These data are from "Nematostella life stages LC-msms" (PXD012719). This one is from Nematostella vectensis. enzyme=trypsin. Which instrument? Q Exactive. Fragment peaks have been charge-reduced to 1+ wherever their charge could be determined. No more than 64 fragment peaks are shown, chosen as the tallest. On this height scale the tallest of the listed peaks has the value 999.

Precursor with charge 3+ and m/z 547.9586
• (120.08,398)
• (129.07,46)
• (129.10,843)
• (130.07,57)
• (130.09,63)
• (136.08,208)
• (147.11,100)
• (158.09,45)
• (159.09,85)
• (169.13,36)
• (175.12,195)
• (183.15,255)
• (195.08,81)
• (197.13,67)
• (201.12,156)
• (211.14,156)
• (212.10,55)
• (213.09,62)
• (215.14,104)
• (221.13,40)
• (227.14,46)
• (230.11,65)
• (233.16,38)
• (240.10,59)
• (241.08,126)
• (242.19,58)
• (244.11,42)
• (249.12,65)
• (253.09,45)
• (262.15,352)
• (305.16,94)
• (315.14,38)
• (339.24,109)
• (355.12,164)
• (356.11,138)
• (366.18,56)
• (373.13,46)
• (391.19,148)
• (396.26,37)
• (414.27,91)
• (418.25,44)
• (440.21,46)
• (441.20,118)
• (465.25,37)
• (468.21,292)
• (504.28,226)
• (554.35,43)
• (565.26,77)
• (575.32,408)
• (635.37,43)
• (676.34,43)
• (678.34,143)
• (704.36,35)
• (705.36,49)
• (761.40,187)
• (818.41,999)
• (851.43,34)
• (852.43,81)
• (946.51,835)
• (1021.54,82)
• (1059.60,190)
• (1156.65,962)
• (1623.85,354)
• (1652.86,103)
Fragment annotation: 158.09: y1-NH3, 159.09: imm. W, 175.12: y1, 183.15: internal IP-CO, 211.14: internal IP, 230.11: a2, 240.10: b2-H2O, 241.08: b2-NH3, 242.19: internal LK, 244.11: internal GW, 262.15: y2, 315.14: internal GWA, 339.24: internal PLK, 355.12: b3-H2O, 356.11: b3-NH3, 373.13: b3, 391.19: y3, 396.26: internal PLKG, 465.25: y8-NH3^2, 468.21: b4-H2O, 504.28: y4, 565.26: b5-H2O, 575.32: y5, 635.37: y11^2, 678.34: b6-H2O, 761.40: y6, 818.41: y7, 946.51: y8, 1059.60: y9, 1156.65: y10
Assignment: QEDIPLKGWAIESR
How sure: 99%
Error: +1.1 ppm
Intensity explained: 63%
Backbone bonds with an ion: 11 of 13
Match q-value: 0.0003
Protein match: Propionyl-CoA carboxylase alpha chain, mitochondrial (NEMVEDRAFT_v1g171935, A7SLP5)
Location: 361-374
Protein's organism: Nematostella vectensis
Precursor neutral mass: 1640.854 Da